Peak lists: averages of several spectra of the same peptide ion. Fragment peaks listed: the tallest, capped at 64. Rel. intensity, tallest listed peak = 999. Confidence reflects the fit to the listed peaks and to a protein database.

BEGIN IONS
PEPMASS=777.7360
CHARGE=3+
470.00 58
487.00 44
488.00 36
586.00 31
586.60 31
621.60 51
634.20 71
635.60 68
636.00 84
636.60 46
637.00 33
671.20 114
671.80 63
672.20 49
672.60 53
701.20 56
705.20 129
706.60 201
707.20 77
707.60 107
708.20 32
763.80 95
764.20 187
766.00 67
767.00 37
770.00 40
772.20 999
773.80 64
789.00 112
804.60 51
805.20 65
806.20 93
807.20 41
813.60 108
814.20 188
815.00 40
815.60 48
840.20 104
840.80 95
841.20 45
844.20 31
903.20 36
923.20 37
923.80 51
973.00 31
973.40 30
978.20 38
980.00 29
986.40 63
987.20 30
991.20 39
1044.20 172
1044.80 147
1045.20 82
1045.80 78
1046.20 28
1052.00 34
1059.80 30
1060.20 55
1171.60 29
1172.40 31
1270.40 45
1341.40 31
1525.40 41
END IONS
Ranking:
  VLM(+15.99)GGGLLEDAVVAAITAM(+15.99)NEPK, 90%
Modifications: oxidation on M3 and oxidation on M19
Chemical formula: C100H171N25O34S2
Calculated monoisotopic mass: 2330.1862 Da
Backbone bonds with an ion: 11 of 22
Interpreted peaks: 634.20 y5; 636.00 b13²⁺; 671.20 b14²⁺; 705.20 y6; 706.60 b15²⁺; 763.80 b16²⁺; 806.20 y7; 807.20 y7 isotope; 814.20 b17²⁺; 840.80 b18-H2O²⁺ or b18-NH3²⁺; 980.00 b20²⁺; 986.40 y20²⁺; 1044.80 b21²⁺; 1060.20 y21²⁺; 1171.60 b12

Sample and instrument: Sample origin: Danio rerio. Which fragmentation method? CID. Expect fragment mass errors of up to 0.5 m/z.